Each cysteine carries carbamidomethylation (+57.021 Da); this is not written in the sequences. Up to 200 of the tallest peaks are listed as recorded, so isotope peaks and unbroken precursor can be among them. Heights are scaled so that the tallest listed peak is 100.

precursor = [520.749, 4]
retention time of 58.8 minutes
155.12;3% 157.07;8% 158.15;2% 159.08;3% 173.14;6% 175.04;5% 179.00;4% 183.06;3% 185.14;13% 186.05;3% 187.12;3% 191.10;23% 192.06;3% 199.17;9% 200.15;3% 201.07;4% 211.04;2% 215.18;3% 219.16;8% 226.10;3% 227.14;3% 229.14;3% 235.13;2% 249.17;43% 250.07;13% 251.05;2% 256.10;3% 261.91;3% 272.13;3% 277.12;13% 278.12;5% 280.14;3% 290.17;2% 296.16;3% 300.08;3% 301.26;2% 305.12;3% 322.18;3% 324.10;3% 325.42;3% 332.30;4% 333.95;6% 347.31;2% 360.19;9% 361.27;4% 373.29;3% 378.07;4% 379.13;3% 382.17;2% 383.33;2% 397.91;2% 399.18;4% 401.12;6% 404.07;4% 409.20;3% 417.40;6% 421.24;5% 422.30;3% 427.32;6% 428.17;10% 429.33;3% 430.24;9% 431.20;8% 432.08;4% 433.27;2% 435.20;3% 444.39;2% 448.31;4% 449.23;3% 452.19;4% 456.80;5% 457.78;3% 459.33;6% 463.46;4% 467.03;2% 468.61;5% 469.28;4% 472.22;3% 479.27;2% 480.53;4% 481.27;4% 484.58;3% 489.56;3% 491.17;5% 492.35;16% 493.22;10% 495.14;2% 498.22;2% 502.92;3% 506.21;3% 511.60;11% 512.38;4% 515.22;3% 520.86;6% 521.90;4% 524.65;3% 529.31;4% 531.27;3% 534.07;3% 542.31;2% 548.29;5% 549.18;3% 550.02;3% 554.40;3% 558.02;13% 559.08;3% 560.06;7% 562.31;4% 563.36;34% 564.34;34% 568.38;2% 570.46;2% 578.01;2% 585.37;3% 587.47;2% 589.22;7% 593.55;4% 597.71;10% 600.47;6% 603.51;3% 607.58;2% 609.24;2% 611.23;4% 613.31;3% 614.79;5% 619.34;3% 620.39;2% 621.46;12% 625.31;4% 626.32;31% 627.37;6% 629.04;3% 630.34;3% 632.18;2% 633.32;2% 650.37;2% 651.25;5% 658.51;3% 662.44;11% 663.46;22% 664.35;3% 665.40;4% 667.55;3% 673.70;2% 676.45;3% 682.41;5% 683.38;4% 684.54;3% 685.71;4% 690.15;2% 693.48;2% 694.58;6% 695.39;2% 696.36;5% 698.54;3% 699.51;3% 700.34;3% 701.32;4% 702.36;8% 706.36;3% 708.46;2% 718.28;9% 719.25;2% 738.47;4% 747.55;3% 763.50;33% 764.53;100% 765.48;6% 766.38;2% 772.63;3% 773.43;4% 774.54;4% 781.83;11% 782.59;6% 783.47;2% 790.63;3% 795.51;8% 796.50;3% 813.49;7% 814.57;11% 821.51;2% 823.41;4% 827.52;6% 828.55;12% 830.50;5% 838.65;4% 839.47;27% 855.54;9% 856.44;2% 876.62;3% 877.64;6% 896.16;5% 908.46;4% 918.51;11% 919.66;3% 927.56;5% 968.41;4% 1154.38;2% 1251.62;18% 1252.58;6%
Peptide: AFAIDSSHPWLHECMIR(+10.01)
Probability correct: 99%
Modifications: a heavy SILAC label on R17; Formula: C86[13C]6H136N22[15N]4O25S2; Intensity explained: 16%; Backbone bonds with an ion: 8 of 16; Protein: N-alpha-acetyltransferase 15, NatA auxiliary subunit (NAA15, Q9BXJ9); Protein positions: 698-714; Order taken from the database: A1-F2, S6-H8, P9-L11, E13-I16
Ions assigned: y9^2+ 626.32, y13^2+ 839.47, a2 191.10, y9 1251.62, y1 185.14, y15^3+ 621.46, y12^2+ 781.83, y14^3+ 597.71, y6^2+ 428.17, y6 855.54, y5 718.28, b2 219.16, y9 isotope 1252.58, imm(W) 159.08, b3 290.17, y5 isotope 719.25, y6 isotope 856.44

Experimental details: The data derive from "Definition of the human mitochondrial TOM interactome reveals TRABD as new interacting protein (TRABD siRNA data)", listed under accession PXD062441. Sample organism: Homo sapiens. Sample conditions: strain: HEK293 Flp-In T-REx; material: whole cell lysate; medium: SILAC DMEM high glucose with 10% dialyzed FBS; time: 72 h after siRNA transfection; silac mix: TRABD siRNA versus non-targeting siRNA. Proteins were digested with trypsin. The instrument in this experiment was Orbitrap Ascend; ions were fragmented by HCD. Fragment masses are of low resolution, good to about 0.5 m/z.